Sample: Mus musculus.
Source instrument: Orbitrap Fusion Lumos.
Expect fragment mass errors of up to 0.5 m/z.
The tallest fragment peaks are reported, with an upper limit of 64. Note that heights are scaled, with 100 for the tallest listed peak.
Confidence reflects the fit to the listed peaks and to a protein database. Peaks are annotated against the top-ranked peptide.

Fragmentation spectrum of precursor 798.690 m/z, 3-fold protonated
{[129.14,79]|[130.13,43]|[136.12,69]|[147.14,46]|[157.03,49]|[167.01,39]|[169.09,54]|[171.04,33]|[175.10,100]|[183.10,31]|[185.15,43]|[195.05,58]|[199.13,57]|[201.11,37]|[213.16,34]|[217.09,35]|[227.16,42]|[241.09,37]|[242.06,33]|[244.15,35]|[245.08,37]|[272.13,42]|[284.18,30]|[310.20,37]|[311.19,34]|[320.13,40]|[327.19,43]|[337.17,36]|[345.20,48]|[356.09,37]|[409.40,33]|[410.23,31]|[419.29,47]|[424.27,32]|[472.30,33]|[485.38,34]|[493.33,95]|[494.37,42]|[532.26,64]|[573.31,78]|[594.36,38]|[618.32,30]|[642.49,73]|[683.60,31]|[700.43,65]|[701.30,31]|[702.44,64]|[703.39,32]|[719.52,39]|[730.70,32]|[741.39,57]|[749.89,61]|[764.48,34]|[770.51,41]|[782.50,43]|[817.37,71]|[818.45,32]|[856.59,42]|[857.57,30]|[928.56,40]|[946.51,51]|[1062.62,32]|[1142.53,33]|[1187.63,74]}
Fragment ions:
mz,ion
175.10,y1 +R
419.29,y3 +MI
532.26,y4 +I
702.44,y6 +GI
946.51,y8 +ED
493.33,b5-H3PO4
618.32,b11-H3PO4++
409.40,b7++ or y7++
817.37,b7 or y7
494.37,b5-H3PO4 iso1
703.39,y6 iso1
Assignment: GPRVT(ph)PEEEEEDEDGIIMIR [confident]
Mods: phosphorylation on T5 | Elemental formula: C96H157N26O41PS | Calculated mass: 2393.0458 Da | Share of listed intensity explained: 22% | Source protein: Sodium/hydrogen exchanger 1 (Slc9a1, Q61165) | Position in protein: 751-770 | Species: Mus musculus | Order taken from the database: G1-D12, E13-D14, G15-I16, M18-I19